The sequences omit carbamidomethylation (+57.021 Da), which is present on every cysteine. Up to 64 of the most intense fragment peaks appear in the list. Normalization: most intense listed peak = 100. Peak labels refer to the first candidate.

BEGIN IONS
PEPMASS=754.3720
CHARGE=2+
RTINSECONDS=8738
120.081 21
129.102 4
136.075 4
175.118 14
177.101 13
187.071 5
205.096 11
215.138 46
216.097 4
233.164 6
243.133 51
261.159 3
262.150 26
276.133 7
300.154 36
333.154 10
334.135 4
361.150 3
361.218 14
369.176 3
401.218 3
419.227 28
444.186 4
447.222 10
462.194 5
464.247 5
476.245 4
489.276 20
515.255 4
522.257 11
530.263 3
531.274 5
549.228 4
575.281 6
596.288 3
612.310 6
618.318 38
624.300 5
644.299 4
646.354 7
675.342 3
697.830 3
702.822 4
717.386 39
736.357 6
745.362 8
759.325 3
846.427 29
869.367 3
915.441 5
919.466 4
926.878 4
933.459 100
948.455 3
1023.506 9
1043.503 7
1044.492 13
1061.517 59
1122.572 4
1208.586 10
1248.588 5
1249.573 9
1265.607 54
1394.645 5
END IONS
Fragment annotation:
ion	m/z
imm. F	120.081
y1	175.118
GF-CO internal	177.101
EG internal	187.071
GF internal	205.096
a2	215.138
QS internal	216.097
b2	243.133
y2	262.150
FQ internal	276.133
b3	300.154
GFQ internal	333.154
y3	361.218
a4	419.227
b4	447.222
EGFQ internal	462.194
y4	489.276
y9-H2O(2+)	522.257
b5	575.281
y10-NH3(2+)	596.288
y5	618.318
y11-H2O(2+)	624.300
b6-H2O	644.299
y12(2+)	697.830
y6	717.386
parent-H2O(2+)	745.362
y7	846.427
y8-H2O	915.441
y8	933.459
y9-H2O	1043.503
y9-NH3	1044.492
y9	1061.517
y10	1208.586
y11-NH3	1248.588
y11	1265.607
y12	1394.645
Call: LEGFQSEVEQVSR [99%]
Modifications: none | Precursor mass error: -1.3 ppm | Matched intensity: 85% | Backbone bonds with an ion: 12 of 12 | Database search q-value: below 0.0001
Likely interfering peptide: FLSDQCIGIATER (2+), giving b2 261.159, y4 476.245, y6 646.354, y8 919.466, y11 1249.573

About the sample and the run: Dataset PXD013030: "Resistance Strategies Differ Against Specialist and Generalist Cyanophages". Sample details: organism: Synechococcus; treatment: cyanophage infection. The proteins underwent trypsin digestion. The instrument was Q Exactive, and the fragmentation method was HCD.